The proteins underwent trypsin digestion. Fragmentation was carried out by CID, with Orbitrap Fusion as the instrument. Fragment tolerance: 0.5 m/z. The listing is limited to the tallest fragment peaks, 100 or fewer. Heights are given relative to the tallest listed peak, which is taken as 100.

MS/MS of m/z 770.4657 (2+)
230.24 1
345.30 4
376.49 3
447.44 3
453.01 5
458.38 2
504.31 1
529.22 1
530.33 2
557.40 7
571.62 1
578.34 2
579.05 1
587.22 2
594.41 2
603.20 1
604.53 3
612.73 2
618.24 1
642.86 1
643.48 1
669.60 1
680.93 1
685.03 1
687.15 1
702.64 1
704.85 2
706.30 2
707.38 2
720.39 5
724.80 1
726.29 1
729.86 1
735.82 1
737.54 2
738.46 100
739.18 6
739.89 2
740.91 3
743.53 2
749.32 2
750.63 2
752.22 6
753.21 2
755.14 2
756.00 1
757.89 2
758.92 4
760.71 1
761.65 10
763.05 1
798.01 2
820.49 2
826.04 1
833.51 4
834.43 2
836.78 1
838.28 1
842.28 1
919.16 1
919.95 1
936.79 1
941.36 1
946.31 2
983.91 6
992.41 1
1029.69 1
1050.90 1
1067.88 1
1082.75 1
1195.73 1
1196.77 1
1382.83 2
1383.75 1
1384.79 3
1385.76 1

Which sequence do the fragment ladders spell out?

The precursor appears at m/z 770.4657 with charge 2+; its neutral mass is 1538.917 Da.

y series from the C-terminal end, starting value H2O + H+ (19.018):
y1 376.49: +357.47 = K(+229.16)
y2 447.44: +70.95 = A
y3 594.41: +146.97 = possibly F, or M(+15.99)
y4 707.38: +112.97 = L/I
Taking the last y ion from MH+ leaves 832.54 = a gap (residues unknown)

b series, read from the N-terminus, beginning at a proton (1.007):
b1 345.30: +344.29 = D with the terminal +229.16
b2 458.38: +113.08 = L/I
b3 557.40: +99.02 = V
b4 720.39: +162.99 = Y
b5 833.51: +113.12 = L/I

Putting the steps together: [+229.1629]-DLVYLL{146.97}AK[+229.1629]. This is not a full sequence. Read L as L or I.

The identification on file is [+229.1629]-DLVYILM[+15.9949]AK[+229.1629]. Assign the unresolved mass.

- M[+15.9949]: calculated 147.035, observed 146.97
Total: 1538.915 Da calculated, 1538.917 Da from the precursor.

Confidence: confident
Fragment annotation: 345.30 b1, 376.49 y1, 447.44 y2, 458.38 b2, 557.40 b3, 594.41 y3, 707.38 y4, 720.39 b4, 761.65 precursor-H2O 2+, 833.51 b5, 834.43 b5 isotope